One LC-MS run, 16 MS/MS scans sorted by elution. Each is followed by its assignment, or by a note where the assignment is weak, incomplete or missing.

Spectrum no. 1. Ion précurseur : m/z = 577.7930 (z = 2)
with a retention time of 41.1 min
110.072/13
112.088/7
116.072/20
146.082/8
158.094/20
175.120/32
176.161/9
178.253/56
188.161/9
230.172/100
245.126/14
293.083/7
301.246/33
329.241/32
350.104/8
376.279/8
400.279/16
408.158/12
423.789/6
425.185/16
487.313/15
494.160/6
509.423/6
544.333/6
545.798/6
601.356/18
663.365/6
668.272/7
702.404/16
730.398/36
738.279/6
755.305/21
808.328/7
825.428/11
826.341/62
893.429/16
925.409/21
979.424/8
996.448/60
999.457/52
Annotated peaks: y1 175.120, y3 425.185, y6 668.272, y7 755.305, y8 826.341, b1 329.241, b2 400.279, b3 487.313, b4 544.333, b5 601.356, b6 730.398, b7 893.429, y1-NH3 158.094, y2-NH3 245.126, y3-NH3 408.158, y7-NH3 738.279, y8-H2O 808.328, a1 301.246, a6 702.404, internal EM(diox) 293.083, internal GEM(diox) 350.104, immonium R-NH3 112.088, intact tag 230.172
Proposed peptide: (tmt)-VASGGEM(diox)SR
Match confidence: probable, 90%
Lower-ranked matches: none found
Formula: C42[13C]4H80N13[15N]O18S; Protein: DNA repair protein RecN (Dhaf_3483, B8FQ40); Precursor neutral mass: 1153.571 Da

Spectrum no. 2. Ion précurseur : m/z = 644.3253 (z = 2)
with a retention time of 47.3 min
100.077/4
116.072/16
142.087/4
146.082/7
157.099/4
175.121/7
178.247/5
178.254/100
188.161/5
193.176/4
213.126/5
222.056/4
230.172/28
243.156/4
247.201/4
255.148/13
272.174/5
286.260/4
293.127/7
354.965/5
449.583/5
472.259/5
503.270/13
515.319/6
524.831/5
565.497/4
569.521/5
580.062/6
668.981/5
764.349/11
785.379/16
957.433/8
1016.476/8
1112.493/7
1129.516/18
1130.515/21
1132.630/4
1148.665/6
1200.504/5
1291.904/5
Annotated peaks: y1 175.121, y2 272.174, y6 785.379, y8 957.433, b3 503.270, b5 764.349, b7 1016.476, y2-NH3 255.148, intact tag 230.172
Proposed peptide: (tmt)-TGDC(cam)TVH(ox)PR
Match confidence: likely, 75%
Lower-ranked matches: none found
Precursor neutral mass: 1286.636 Da

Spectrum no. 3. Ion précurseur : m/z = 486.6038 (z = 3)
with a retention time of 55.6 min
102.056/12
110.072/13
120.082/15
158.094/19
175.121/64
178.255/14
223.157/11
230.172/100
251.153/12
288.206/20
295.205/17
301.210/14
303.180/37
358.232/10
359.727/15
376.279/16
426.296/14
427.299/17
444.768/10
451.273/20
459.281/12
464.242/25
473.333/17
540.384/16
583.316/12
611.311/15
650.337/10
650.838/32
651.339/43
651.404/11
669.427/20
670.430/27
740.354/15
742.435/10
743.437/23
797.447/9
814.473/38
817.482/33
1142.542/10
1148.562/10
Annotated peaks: y1 175.121, y3++ 295.205, y4++ 359.727, b1 301.210, b2 464.242, b3 611.311, b4 740.354, y1-NH3 158.094, a3 583.316, immonium E 102.056, immonium F 120.082, intact tag 230.172
Proposed peptide: (tmt)-AM(diox)FEEGK(tmt)R
Match confidence: probable, 90%
Lower-ranked matches: none found
Formula: C57[13C]8H106N14[15N]2O19S; Protein: Aminotransferase (Dhaf_2311, B8FTA8); Precursor neutral mass: 1456.790 Da

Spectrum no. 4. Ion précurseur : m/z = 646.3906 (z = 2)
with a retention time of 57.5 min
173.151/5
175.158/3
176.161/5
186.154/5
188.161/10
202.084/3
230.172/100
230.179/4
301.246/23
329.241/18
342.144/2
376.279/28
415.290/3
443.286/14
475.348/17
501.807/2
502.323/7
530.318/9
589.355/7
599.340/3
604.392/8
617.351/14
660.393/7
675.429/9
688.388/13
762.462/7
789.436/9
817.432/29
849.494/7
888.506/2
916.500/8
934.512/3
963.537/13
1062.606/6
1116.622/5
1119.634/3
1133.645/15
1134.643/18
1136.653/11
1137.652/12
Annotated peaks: y1 376.279, y2 475.348, y3 604.392, y4 675.429, y5 762.462, y6 849.494, y7 963.537, b1 329.241, b2 443.286, b3 530.318, b4 617.351, b5 688.388, b6 817.432, b7 916.500, b4-H2O 599.340, a1 301.246, a2 415.290, a3 502.323, a4 589.355, a5 660.393, a6 789.436, a7 888.506, internal NS 202.084, intact tag 230.172
Proposed peptide: (tmt)-VNSSAEVK(tmt)
Match confidence: confident, 99%
Lower-ranked matches: none found
Formula: C50[13C]8H100N12[15N]2O18; Protein: Quinolinate synthase (nadA, B8FY93); Precursor neutral mass: 1290.767 Da

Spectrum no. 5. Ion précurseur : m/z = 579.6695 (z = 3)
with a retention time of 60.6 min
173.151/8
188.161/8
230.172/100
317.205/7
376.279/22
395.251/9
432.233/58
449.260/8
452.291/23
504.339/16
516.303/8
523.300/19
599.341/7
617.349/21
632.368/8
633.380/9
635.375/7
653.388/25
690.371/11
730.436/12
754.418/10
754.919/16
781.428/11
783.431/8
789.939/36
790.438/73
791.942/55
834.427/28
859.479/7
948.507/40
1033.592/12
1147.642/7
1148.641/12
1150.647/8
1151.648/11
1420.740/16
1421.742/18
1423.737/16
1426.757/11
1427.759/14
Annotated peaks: y1 376.279, y2 504.339, y3 633.380, y5 948.507, y6++ 653.388, b1 317.205, b2 432.233, b3++ 395.251, y4-NH3 834.427, intact tag 230.172
Proposed peptide: (tmt)-SDK(tmt)PW(diox)EQK(tmt)
Match confidence: probable, 90%
Lower-ranked matches: none found
Formula: C69[13C]12H128N15[15N]3O23; Protein: Hemerythrin-like metal-binding protein (Dhaf_2262, B8FST2); Precursor neutral mass: 1735.987 Da

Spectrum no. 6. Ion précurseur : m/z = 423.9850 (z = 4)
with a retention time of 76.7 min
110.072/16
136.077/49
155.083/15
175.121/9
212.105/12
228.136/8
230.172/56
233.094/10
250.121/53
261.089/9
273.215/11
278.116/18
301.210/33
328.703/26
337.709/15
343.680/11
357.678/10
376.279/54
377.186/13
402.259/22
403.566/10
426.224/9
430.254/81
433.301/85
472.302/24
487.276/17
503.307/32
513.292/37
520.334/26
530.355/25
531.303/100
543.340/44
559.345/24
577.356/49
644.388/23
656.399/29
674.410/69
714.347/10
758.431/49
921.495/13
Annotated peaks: -
Proposed peptide: none found
Precursor neutral mass: 1691.911 Da

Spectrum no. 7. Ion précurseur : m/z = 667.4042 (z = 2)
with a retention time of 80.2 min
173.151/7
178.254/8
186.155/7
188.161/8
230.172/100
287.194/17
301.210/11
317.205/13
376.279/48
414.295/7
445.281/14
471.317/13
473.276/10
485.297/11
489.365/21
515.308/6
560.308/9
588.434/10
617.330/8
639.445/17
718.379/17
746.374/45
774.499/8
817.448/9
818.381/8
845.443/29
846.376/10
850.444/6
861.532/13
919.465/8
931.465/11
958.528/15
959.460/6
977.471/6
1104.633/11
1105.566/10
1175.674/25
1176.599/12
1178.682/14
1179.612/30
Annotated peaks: y1 376.279, y2 489.365, y3 588.434, y5 774.499, y6 861.532, b1 287.194, b2 473.276, b3 560.308, b4 617.330, b5 746.374, b6 845.443, b7 958.528, y7-H2O++ 515.308, a2 445.281, a5 718.379, a6 817.448, intact tag 230.172
Proposed peptide: (tmt)-GWSGEVIK(tmt)
Match confidence: confident, 99%
Lower-ranked matches: none found
Formula: C56[13C]8H102N12[15N]2O16; Protein: Beta-lactamase domain protein (Dhaf_1187, B8G130); Precursor neutral mass: 1332.794 Da

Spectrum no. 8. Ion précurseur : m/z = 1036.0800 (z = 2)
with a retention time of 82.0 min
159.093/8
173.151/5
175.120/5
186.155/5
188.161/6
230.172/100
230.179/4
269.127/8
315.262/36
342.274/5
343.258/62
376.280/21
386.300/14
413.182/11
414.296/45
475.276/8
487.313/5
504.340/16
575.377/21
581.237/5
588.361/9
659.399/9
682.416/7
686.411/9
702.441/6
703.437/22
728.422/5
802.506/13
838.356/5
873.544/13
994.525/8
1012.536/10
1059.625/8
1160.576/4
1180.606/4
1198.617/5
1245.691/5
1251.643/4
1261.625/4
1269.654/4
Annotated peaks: y1 376.280, y2 504.340, y3 575.377, y4 703.437, y5 802.506, y6 873.544, y7 1059.625, y9 1245.691, b1 343.258, b2 414.296, b8 1012.536, b9 1198.617, b10 1269.654, y2-NH3 487.313, y4-NH3 686.411, b8-H2O 994.525, b9-H2O 1180.606, b10-H2O 1251.643, a1 315.262, a2 386.300, internal P(ox)GNQ 413.182, immonium W 159.093, intact tag 230.172
Proposed peptide: (tmt)-LAP(ox)GNQGEWAVQAQK(tmt)
Match confidence: possible, 40%
Lower-ranked matches: none found
Precursor neutral mass: 2070.145 Da

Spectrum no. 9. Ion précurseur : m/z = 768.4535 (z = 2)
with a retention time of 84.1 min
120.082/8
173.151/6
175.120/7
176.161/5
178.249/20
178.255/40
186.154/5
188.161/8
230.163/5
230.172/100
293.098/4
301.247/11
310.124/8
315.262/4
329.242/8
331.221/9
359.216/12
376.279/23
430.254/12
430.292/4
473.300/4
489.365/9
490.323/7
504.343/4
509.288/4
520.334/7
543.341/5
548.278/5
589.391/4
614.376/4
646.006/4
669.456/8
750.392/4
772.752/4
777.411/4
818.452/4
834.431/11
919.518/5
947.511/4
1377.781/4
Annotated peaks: y1 376.279, y2 490.323, y3 589.391, b1 359.216, b2 430.254, b3 543.341, b4 614.376, b5 777.411, b6 834.431, b7 947.511, y2-NH3 473.300, a1 331.221, a7 919.518, intact tag 230.172
Proposed peptide: (tmt)-EALAM(diox)GLVNK(tmt)
Match confidence: probable, 90%
Lower-ranked matches: none found
Formula: C61[13C]8H120N14[15N]2O20S; Protein: 1,4-dihydroxy-2-naphthoyl-CoA synthase (menB, B8FTZ0); Precursor neutral mass: 1534.892 Da

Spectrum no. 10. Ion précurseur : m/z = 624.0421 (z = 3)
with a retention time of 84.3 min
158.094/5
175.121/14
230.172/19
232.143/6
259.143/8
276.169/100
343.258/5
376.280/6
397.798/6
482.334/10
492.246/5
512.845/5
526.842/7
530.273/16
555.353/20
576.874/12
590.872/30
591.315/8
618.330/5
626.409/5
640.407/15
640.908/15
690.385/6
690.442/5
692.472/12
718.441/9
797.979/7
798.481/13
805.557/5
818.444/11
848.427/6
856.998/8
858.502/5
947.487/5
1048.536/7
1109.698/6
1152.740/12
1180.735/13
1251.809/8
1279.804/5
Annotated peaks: y1 175.121, y2 276.169, y4 492.246, y5 591.315, y6 690.385, y8 818.444, y9 947.487, y10 1048.536, b1 343.258, b7++ 526.842, b8 1109.698, b8++ 555.353, b9 1180.735, b9++ 590.872, b10 1279.804, b10++ 640.407, b13++ 797.979, y1-NH3 158.094, y2-NH3 259.143, b2-NH3 482.334, b4-NH3 692.472, b5-NH3 805.557, a9 1152.740, a10 1251.809, intact tag 230.172, b10++ M+1 640.908, b13++ M+1 798.481
Proposed peptide: (tmt)-IRPLLTEGAVVTDTR
Match confidence: confident, 99%
Lower-ranked matches: none found
Formula: C79[13C]4H145N22[15N]O25; Protein: Probable butyrate:acetyl-CoA coenzyme A-transferase (Dhaf_4529, B8FWN2); Precursor neutral mass: 1869.104 Da

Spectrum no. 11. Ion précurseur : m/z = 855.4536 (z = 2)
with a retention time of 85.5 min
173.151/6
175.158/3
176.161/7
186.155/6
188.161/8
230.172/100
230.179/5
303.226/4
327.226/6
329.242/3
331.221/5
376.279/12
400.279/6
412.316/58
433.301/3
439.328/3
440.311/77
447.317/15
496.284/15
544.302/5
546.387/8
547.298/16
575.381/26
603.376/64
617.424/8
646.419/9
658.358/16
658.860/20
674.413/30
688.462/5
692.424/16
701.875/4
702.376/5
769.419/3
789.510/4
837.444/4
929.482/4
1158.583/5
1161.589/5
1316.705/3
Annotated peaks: -
Proposed peptide: no peptide assigned
Precursor neutral mass: 1708.893 Da

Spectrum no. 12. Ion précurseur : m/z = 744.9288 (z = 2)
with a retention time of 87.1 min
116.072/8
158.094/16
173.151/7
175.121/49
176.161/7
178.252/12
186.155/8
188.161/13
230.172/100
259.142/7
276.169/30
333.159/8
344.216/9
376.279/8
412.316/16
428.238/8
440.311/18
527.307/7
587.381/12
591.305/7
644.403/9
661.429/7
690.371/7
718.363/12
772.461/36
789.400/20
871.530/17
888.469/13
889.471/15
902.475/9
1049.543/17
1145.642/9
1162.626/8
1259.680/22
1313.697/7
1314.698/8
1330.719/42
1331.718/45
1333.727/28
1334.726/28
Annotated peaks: y1 175.121, y2 276.169, y8 902.475, y9 1049.543, y10 1162.626, b2 440.311, b3 587.381, b4 644.403, b5 772.461, b6 871.530, y1-NH3 158.094, y2-NH3 259.142, a2 412.316, internal FGQ 333.159, intact tag 230.172
Proposed peptide: (tmt)-PIFGQVVNETR
Match confidence: confident, 99%
Lower-ranked matches: none found
Formula: C64[13C]4H110N17[15N]O19; Protein: Phenylalanine--tRNA ligase alpha subunit (pheS, B8G0L8); Precursor neutral mass: 1487.843 Da

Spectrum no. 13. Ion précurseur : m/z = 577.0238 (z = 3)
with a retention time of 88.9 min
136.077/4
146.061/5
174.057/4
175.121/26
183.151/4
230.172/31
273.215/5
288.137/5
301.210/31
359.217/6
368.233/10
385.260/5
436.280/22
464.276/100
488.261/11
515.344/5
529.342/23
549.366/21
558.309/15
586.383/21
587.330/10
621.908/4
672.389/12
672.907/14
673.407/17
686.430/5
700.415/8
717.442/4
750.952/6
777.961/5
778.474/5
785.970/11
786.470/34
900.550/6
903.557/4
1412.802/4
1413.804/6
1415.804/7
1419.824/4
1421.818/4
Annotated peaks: y1 175.121, y3 385.260, y5 672.389, b1 359.217, b2 488.261, b3 587.330, b4 700.415, b5++ 529.342, b7++ 672.907, y3-NH3 368.233, y4-NH3 558.309, intact tag 230.172, b7++ M+1 673.407
Proposed peptide: (tmt)-EEVLK(tmt)PW(kyn)PLR
Match confidence: probable, 90%
Lower-ranked matches: none found
Formula: C75[13C]8H135N17[15N]2O20; Protein: DNA polymerase I (polA, B8FU82); Precursor neutral mass: 1728.050 Da

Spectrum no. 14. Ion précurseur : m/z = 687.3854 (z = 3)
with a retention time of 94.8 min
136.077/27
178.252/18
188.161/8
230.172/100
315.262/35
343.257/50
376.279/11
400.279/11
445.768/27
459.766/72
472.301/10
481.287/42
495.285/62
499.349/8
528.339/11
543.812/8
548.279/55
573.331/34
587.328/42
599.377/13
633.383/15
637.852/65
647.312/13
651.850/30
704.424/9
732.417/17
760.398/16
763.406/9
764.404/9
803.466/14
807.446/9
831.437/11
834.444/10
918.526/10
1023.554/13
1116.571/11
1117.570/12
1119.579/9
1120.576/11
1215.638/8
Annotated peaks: y1 376.279, y4 633.383, b2 400.279, b3 528.339, b4 599.377, b6 803.466, b8 1023.554, immonium Y 136.077, intact tag 230.172
Proposed peptide: (tmt)-AVQAFGYGYLQGAEK(tmt)
Match confidence: probable, 85%
Lower-ranked matches: none found
Formula: C90[13C]8H148N20[15N]2O26; Protein: Basic membrane lipoprotein (Dhaf_2259, B8FSS9); Precursor neutral mass: 2059.134 Da

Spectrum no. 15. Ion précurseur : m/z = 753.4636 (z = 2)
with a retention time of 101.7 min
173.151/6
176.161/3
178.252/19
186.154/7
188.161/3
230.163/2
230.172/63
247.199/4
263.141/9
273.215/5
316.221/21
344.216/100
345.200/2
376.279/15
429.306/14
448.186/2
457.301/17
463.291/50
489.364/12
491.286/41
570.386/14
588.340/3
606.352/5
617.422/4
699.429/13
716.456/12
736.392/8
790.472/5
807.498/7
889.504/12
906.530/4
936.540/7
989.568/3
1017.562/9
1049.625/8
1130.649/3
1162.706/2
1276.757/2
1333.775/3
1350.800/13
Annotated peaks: y1 376.279, y2 489.364, y3 617.422, y4 807.498, y5 936.540, y6 1049.625, y7 1162.706, b1 344.216, b2 457.301, b3 570.386, b4 699.429, b5 889.504, b6 1017.562, b7 1130.649, y4-NH3 790.472, a1 316.221, a2 429.306, a6 989.568, internal EW(kyn)Q 448.186, intact tag 230.172
Proposed peptide: (tmt)-NILEW(kyn)QLK(tmt)
Match confidence: probable, 90%
Lower-ranked matches: none found
Formula: C64[13C]8H118N14[15N]2O18; Protein: NAD-dependent epimerase/dehydratase (Dhaf_0893, B8FY69); Precursor neutral mass: 1504.913 Da

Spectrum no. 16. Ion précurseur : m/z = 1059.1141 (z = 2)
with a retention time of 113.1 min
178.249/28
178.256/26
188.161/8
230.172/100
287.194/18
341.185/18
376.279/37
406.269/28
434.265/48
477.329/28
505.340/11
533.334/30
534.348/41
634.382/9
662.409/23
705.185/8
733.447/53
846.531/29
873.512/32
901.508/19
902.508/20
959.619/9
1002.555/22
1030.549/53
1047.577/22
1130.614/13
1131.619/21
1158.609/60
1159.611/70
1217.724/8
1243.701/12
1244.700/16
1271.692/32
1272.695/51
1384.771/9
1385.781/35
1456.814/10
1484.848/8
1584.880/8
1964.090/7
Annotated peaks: y1 376.279, y2 477.329, y3 534.348, y4 662.409, y5 733.447, y6 846.531, y7 959.619, y13 1584.880, b1 287.194, b2 434.265, b3 533.334, b4 634.382, b7 901.508, b8 1030.549, b9 1158.609, b10 1271.692, b11 1384.771, a2 406.269, a3 505.340, a7 873.512, a8 1002.555, a9 1130.614, a10 1243.701, intact tag 230.172, b7 M+1 902.508, b9 M+1 1159.611, a10 M+1 1244.700
Proposed peptide: (tmt)-GFVTN(-nh3)GLEQIIAQGTK(tmt)
Match confidence: likely, 70%
Lower-ranked matches: none found
Precursor neutral mass: 2116.214 Da

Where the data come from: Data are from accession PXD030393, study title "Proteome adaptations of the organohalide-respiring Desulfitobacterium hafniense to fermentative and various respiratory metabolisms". Source species: Desulfitobacterium hafniense DCB-2. Conditions of this sample: strain: DCB-2; material: cells; extract: OFF-Gel peptide fraction; fraction: 07. Proteins were digested with trypsin. Acquisition: HCD on Orbitrap Fusion Lumos.